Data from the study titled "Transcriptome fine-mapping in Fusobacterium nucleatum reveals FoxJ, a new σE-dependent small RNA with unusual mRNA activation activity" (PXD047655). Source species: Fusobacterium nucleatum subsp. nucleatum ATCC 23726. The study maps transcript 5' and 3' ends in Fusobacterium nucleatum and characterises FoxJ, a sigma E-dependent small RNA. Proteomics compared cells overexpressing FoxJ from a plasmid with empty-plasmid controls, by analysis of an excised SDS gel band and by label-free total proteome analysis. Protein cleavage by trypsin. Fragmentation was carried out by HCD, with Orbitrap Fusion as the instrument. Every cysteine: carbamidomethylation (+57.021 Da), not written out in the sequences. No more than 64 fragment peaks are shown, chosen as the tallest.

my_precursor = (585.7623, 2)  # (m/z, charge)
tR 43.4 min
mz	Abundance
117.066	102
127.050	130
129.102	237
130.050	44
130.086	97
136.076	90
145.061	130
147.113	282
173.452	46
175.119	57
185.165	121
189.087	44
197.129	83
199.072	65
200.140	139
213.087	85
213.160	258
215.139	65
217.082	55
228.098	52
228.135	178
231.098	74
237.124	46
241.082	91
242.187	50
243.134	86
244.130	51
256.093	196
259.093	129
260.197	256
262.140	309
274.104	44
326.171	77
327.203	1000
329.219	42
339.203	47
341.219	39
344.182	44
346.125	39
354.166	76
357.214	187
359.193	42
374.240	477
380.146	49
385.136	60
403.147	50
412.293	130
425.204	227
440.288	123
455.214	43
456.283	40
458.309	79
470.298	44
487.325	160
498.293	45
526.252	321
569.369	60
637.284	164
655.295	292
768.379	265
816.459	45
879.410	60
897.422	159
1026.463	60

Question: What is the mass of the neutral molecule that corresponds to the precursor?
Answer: 1169.510 Da, i.e. (m/z − 1.00728) × 2.

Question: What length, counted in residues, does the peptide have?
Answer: Residues: 10.

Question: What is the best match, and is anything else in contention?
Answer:
#1 GSEEIETYDK (0.99)

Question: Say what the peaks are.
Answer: 147.113 y1; 262.140 y2; 425.204 y3; 526.252 y4; 655.295 y5; 768.379 y6; 897.422 y7; 1026.463 y8; 145.061 b2; 274.104 b3; 403.147 b4; 129.102 y1-H2O; 130.086 y1-NH3; 244.130 y2-H2O; 637.284 y5-H2O; 879.410 y7-H2O; 127.050 b2-H2O; 256.093 b3-H2O; 385.136 b4-H2O; 117.066 a2; 326.171 internal IET-H2O; 344.182 internal IET; 346.125 internal SEE; 380.146 internal TYD; 136.076 immonium Y